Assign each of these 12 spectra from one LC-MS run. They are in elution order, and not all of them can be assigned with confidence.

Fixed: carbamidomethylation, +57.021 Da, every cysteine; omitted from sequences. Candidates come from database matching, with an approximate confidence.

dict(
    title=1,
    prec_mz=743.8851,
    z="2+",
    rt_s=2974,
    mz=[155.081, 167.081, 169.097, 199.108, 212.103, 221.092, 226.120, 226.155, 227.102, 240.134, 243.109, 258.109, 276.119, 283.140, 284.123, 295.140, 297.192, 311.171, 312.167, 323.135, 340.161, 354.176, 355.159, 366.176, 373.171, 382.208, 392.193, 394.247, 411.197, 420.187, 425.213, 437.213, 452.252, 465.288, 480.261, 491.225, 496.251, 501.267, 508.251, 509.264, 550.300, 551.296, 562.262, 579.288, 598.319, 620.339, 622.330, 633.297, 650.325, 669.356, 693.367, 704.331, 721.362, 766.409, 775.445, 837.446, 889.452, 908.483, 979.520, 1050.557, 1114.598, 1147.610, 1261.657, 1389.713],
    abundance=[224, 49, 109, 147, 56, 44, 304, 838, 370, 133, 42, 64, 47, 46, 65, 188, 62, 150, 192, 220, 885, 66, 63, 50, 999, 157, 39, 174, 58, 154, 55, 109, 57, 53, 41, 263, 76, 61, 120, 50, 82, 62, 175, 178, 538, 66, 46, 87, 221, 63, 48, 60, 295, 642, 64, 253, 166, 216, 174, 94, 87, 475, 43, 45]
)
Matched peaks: no ion series assigned
Plausible peptides: no peptide assigned

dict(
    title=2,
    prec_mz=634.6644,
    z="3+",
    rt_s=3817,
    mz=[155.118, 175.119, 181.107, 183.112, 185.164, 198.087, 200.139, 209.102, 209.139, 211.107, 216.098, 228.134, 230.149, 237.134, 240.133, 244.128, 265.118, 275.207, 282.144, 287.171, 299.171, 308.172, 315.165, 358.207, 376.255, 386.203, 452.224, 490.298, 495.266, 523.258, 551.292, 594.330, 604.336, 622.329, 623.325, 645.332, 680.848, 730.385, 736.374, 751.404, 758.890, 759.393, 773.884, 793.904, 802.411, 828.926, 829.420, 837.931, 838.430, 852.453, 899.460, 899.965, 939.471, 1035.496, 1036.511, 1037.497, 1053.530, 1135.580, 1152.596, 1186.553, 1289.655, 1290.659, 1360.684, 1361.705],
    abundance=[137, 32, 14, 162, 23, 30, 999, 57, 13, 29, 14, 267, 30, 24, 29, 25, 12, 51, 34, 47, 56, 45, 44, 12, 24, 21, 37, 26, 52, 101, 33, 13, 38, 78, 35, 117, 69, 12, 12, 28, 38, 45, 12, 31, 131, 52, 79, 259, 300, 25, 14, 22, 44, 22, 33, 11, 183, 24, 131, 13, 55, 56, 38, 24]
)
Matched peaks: y13^2 (758.89), y14^2 +S (802.41), y15^2 +A (837.93), b2 +LN (228.13), b3 +A (299.17), b4 +S (386.20), y14-NH3^2 (793.90), y15-H2O^2 (828.93), y15-NH3^2 (829.42), b2-NH3 (211.11), b3-NH3 (282.14), a2 (200.14), a4 (358.21), y13^2 iso1 (759.39), y15^2 iso1 (838.43)
Plausible peptides:
#1 LNASLEDM[+15.9949]VSHRTTALK | 0.30
#2 none of these | 0.70

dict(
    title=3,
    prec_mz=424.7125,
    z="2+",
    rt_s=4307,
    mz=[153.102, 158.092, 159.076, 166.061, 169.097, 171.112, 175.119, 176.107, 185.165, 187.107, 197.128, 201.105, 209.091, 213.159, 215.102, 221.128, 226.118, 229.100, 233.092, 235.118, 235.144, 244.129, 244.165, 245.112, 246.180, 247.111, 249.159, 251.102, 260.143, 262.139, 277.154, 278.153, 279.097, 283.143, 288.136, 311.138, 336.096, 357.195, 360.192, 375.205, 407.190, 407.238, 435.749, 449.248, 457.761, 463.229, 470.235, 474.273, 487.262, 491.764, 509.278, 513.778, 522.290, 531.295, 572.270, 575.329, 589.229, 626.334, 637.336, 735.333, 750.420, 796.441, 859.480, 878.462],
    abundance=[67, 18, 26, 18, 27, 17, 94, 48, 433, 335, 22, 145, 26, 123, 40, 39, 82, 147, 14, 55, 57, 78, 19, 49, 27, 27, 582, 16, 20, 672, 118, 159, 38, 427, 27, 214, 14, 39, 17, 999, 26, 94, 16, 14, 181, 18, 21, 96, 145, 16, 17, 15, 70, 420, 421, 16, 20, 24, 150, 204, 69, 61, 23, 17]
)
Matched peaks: no ion series assigned
Plausible peptides: no confident match

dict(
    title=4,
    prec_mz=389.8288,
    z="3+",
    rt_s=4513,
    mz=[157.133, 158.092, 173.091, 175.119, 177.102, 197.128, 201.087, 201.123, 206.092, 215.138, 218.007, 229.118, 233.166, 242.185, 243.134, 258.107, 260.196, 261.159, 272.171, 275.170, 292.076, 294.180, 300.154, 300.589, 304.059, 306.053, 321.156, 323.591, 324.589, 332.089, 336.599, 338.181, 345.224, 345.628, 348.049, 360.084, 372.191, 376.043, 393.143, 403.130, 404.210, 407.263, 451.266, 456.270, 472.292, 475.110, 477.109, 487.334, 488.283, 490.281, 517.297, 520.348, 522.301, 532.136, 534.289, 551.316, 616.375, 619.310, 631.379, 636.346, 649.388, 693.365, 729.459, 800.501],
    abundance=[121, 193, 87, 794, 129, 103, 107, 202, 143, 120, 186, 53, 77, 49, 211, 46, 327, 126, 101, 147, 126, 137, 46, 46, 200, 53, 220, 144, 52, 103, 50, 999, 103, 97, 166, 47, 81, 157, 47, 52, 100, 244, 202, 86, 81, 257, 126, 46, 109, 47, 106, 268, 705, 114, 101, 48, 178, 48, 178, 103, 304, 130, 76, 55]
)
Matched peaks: no ion series assigned
Plausible peptides: no confident match

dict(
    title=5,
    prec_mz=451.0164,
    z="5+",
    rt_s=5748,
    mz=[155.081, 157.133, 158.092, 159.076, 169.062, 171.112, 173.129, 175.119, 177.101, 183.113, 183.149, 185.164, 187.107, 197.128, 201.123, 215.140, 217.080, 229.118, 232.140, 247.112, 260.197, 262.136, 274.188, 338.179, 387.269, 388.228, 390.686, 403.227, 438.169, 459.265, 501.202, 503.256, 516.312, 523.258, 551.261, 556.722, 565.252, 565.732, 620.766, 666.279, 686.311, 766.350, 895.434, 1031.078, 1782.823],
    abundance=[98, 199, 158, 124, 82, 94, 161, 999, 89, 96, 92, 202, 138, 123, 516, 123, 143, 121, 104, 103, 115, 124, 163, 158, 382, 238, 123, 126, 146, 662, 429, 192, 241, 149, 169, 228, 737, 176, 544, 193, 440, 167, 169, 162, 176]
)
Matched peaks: no ion series assigned
Plausible peptides: unassigned

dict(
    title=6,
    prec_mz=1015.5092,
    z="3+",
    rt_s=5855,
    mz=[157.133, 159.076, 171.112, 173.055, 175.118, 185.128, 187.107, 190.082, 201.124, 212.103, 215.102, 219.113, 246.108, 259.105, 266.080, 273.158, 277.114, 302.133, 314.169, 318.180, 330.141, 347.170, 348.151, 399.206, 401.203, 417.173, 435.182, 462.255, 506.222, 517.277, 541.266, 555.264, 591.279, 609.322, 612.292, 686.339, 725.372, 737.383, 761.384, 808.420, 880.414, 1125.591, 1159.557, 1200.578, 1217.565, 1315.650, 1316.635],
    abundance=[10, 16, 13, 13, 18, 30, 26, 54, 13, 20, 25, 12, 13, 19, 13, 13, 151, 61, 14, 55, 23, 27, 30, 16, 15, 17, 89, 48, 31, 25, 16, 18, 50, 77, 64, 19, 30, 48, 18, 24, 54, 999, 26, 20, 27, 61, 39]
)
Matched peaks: no ion series assigned
Plausible peptides: none found

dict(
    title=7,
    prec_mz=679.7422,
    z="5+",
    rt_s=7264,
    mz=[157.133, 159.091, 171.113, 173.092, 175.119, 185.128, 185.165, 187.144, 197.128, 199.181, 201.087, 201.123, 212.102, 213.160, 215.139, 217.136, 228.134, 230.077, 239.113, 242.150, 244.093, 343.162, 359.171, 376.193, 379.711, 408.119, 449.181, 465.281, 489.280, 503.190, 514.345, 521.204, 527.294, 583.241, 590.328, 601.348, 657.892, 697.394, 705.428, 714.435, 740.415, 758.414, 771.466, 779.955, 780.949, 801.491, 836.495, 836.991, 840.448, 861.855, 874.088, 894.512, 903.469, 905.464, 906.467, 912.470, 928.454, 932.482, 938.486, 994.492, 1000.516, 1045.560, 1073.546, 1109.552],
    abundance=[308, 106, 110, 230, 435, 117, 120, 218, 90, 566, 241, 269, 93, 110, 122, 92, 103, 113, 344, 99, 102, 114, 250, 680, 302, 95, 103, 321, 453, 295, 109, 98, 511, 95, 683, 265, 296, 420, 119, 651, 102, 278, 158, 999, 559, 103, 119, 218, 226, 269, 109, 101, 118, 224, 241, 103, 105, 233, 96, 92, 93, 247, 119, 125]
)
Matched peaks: no ion series assigned
Plausible peptides: not identified

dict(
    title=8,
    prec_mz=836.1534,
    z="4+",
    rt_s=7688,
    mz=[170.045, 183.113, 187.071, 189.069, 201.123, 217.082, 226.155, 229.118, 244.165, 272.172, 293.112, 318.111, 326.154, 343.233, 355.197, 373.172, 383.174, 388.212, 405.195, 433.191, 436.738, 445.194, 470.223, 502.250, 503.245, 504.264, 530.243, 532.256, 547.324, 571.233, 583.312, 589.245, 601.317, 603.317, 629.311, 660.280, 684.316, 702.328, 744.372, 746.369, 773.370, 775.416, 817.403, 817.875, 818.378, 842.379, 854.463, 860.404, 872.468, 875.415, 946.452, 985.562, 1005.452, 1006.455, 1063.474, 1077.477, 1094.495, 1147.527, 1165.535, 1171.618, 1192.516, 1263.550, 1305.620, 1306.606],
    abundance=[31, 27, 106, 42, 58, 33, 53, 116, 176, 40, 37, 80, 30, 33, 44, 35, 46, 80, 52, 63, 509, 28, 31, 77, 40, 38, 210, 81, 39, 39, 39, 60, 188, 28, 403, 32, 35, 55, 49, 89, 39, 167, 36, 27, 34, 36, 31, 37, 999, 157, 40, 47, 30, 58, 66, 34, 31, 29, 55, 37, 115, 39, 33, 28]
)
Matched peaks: no ion series assigned
Plausible peptides: no reliable match

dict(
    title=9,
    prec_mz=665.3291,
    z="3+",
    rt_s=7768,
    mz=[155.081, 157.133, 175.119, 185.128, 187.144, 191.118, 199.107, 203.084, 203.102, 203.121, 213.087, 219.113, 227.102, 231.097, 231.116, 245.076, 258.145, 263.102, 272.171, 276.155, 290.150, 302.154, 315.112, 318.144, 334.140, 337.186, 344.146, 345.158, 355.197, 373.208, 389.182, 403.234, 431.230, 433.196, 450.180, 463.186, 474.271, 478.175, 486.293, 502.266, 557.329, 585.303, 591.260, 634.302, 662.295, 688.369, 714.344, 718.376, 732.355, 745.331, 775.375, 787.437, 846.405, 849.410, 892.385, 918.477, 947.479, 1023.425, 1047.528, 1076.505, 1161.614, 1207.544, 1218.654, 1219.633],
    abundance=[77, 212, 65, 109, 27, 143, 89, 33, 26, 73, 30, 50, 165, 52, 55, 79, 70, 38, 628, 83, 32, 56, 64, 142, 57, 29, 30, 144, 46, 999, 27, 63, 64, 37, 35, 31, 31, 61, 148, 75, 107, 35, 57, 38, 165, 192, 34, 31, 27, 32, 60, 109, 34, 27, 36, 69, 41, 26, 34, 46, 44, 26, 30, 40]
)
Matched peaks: no ion series assigned
Plausible peptides: not identified

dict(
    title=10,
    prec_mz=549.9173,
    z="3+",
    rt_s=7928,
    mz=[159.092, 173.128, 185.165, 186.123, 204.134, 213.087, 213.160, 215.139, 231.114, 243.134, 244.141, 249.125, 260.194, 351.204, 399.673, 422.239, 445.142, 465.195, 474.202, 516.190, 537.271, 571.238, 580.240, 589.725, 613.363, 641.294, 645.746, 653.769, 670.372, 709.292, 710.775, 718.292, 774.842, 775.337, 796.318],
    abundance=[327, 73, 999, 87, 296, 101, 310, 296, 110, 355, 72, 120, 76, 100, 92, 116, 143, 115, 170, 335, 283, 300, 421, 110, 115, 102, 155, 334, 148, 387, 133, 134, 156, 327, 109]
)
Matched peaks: no ion series assigned
Plausible peptides: not identified

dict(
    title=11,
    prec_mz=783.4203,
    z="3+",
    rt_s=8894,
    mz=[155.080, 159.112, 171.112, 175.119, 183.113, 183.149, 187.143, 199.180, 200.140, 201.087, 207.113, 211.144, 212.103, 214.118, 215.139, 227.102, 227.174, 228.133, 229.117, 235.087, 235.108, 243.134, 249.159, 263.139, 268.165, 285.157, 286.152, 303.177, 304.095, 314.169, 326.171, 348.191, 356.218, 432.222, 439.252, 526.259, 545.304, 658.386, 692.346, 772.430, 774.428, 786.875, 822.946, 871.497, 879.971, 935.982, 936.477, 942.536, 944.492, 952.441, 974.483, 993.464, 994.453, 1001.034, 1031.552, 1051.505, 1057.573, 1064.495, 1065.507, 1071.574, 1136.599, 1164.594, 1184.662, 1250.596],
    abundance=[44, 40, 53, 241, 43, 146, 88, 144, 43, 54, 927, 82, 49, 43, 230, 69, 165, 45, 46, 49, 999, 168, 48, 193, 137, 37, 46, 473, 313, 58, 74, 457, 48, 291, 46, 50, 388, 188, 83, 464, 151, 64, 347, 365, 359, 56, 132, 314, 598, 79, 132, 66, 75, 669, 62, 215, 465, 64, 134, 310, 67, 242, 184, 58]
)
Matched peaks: no ion series assigned
Plausible peptides: none found

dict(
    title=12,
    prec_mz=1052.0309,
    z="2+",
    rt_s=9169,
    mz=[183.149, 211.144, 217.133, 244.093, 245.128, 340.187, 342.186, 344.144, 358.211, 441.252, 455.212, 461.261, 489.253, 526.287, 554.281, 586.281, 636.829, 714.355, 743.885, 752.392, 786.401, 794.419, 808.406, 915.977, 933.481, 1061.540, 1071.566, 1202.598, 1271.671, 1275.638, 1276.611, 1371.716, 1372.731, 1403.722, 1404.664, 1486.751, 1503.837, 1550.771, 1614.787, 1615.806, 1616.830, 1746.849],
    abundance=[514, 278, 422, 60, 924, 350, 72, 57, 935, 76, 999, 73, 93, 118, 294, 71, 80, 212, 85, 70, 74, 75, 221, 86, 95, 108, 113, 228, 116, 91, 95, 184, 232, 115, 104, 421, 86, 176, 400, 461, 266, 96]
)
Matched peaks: no ion series assigned
Plausible peptides: unidentified

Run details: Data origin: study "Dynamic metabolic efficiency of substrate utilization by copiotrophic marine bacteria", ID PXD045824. Species in the dataset: Alteromonas macleodii and Ruegeria pomeroyi DSS-3. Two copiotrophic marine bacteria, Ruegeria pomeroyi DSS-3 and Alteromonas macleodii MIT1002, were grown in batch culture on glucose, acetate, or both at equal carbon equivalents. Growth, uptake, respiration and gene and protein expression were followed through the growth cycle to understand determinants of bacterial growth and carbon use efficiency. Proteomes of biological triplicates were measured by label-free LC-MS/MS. Sample details: strain: DSS-3; material: cells; medium: acetate. Proteins were cut into peptides with trypsin. Data were collected on Orbitrap Fusion.